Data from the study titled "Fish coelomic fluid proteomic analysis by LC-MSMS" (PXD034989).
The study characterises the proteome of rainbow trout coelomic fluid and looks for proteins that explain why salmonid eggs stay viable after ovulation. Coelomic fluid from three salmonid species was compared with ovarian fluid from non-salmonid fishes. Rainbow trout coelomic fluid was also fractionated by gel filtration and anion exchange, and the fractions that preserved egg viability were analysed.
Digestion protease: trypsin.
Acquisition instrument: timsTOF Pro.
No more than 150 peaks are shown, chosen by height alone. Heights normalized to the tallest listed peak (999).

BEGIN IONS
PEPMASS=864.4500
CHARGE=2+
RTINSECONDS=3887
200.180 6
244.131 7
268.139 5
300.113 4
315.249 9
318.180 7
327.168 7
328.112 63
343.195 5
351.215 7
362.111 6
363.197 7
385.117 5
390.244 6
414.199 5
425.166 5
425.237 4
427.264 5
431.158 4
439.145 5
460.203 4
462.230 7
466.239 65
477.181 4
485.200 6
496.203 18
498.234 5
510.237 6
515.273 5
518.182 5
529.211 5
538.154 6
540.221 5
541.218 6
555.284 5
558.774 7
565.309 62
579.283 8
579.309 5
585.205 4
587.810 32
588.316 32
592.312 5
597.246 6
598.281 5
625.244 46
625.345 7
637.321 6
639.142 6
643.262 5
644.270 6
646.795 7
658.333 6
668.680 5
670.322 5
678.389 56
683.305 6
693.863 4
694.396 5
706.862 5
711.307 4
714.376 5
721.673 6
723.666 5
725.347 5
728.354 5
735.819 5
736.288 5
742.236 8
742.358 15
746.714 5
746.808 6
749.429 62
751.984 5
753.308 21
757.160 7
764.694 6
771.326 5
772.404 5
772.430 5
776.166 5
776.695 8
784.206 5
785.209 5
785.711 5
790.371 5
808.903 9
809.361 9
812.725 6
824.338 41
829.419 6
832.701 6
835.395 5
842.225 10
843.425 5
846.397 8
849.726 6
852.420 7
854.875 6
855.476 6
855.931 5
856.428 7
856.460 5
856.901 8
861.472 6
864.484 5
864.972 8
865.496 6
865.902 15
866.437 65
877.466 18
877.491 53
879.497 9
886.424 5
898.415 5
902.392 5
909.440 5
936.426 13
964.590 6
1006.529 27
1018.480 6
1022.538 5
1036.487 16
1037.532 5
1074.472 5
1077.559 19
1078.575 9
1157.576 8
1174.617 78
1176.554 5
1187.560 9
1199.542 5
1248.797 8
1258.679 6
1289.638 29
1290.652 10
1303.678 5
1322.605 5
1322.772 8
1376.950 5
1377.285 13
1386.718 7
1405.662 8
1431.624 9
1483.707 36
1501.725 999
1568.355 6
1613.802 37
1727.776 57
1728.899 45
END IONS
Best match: LIPDDPAEQALVYQR
Match confidence: confident, 99%
Modifications: none; Neutral mass: 1726.885 Da
Ions assigned: 466.239 y3 | 565.309 y4 | 678.389 y5 | 749.429 y6 | 877.491 y7 | 1006.529 y8 | 1077.559 y9 | 1174.617 y10 | 587.810 y10(2+) | 1289.638 y11 | 1501.725 y13 | 1157.576 y10-NH3 | 579.309 y10-NH3(2+) | 1483.707 y13-H2O | 742.358 y13-H2O(2+) | 855.931 prec-NH3(2+) | 328.112 internal PDD | 425.166 internal PDDP | 496.203 internal PDDPA | 625.244 internal PDDPAE | 588.316 y10(2+)+i | 856.428 prec-NH3(2+)+i | 1290.652 y11+i